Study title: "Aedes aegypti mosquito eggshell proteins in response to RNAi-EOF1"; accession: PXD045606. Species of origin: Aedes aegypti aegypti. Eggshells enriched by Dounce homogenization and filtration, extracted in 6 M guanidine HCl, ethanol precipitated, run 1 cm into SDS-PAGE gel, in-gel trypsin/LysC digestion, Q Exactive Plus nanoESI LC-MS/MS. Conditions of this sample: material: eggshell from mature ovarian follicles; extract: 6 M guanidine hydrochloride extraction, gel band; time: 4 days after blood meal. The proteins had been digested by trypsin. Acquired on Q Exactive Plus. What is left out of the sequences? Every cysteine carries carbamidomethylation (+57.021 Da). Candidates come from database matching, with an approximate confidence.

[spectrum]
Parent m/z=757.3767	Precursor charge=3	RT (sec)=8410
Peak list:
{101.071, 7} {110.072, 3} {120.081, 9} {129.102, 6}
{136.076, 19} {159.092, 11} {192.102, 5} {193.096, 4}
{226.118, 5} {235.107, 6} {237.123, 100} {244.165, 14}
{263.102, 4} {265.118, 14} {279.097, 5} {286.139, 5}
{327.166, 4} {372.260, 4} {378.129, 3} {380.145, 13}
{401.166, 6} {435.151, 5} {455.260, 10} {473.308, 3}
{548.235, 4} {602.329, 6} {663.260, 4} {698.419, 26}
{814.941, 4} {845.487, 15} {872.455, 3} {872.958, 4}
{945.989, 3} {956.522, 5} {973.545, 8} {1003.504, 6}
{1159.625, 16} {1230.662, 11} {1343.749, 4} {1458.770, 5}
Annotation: y(2) (244.17); y(3) (372.26); y(4) (473.31); y(6) (698.42); y(7) (845.49); y(8) (973.55); y(9) (1159.63); y(10) (1230.66); y(11) (1343.75); y(12) (1458.77); y(14)++ (814.94); y(15)++ (872.46); y(16)++ (945.99); y(17)++ (1003.50); b(2) (265.12); b(3) (380.15); y(1)-H2O (129.10); y(8)-NH3 (956.52); a(2) (237.12); PQ internal (226.12); DF-CO internal (235.11); DF internal (263.10); YD internal (279.10); DGL internal (286.14); PQT internal (327.17); DFD internal (378.13); DGLD internal (401.17); DFDG internal (435.15); PQTK internal (455.26); Imm-Q (101.07); Imm-F (120.08); Imm-Y (136.08); Imm-W (159.09); y(15)++ iso1 (872.96)
Possible peptides:
1. TYDFDGLDLAWQFPQTKPK | 0.99
Modified residues: none; Calculated mass: 2269.1055 Da; Precursor mass error: +1.2 ppm; Bonds covered: 14 of 18; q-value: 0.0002